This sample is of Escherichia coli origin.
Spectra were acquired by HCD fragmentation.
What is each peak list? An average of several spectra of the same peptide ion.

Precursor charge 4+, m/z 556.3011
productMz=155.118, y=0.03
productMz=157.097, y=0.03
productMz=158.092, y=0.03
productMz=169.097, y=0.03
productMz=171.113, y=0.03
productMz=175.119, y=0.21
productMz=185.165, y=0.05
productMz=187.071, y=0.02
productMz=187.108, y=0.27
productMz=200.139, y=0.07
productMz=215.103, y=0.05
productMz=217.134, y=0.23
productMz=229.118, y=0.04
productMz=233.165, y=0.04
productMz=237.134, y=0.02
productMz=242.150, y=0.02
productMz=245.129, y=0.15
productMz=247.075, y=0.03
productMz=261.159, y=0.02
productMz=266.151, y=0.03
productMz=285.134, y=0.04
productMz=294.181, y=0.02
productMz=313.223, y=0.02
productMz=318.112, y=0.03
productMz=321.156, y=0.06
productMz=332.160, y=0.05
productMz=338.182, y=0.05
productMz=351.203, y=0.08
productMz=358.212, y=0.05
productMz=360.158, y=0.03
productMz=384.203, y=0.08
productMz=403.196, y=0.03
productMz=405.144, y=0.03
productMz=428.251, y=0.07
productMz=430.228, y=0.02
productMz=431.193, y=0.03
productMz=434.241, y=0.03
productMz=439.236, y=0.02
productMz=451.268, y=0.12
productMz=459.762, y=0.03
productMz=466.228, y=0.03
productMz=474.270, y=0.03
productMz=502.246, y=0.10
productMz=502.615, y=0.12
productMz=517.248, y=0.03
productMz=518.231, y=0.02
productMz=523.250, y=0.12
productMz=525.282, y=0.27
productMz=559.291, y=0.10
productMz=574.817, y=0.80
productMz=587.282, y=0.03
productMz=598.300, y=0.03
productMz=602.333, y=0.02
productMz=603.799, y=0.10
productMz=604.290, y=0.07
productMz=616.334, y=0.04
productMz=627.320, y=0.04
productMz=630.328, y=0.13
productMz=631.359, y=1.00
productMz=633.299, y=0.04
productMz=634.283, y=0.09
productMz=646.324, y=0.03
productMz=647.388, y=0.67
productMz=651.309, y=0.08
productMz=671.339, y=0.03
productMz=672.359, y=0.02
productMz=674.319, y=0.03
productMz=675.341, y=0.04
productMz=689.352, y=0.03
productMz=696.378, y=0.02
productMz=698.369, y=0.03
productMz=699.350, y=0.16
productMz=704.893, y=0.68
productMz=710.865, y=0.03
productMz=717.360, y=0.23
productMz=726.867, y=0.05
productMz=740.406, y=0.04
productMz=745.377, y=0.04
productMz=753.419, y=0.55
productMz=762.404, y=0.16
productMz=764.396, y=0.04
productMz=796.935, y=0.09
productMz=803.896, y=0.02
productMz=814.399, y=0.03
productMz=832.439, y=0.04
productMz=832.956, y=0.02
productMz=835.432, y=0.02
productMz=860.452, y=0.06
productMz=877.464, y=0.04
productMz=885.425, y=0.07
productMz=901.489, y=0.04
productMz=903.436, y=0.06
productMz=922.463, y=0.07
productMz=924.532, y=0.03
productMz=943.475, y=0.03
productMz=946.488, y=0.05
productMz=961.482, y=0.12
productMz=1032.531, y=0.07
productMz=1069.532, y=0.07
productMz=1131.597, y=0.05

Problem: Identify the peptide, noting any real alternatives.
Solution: AKIDMASPFIVMRDPVLYR
Confidence: confident, 99%
Also possible: none found

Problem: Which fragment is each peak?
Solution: 158.09 [y1-NH3]; 175.12 [y1]; 200.14 [b2]; 217.13 [PF-CO internal]; 229.12 [ID internal]; 233.17 [FI-CO internal]; 245.13 [PF internal]; 247.08 [DM internal]; 261.16 [FI internal]; 313.22 [b3]; 318.11 [DMA internal]; 321.16 [y2-NH3]; 332.16 [SPF internal]; 338.18 [y2]; 358.21 [PFI internal]; 360.16 [IDM internal]; 403.20 [ASPF internal]; 405.14 [DMAS internal]; 428.25 [b4]; 431.19 [IDMA internal]; 434.24 [y3-NH3]; 451.27 [y3]; 459.76 [y7 2+]; 502.25 [VMRD internal]; 502.62 [y12 3+]; 525.28 [y8 2+]; 559.29 [b5]; 574.82 [y9 2+]; 602.33 [a6]; 630.33 [b6]; 631.36 [y10 2+]; 647.39 [y5]; 696.38 [y11-NH3 2+]; 699.35 [b7-H2O]; 704.89 [y11 2+]; 717.36 [b7]; 753.42 [y12 2+]; 796.94 [y13 2+]; 877.46 [b16-H2O 2+]; 901.49 [y7-NH3]; 943.48 [b9-H2O]; 946.49 [y16-H2O 2+]; 961.48 [b9]; 1032.53 [y8-NH3]; 1131.60 [y9-NH3]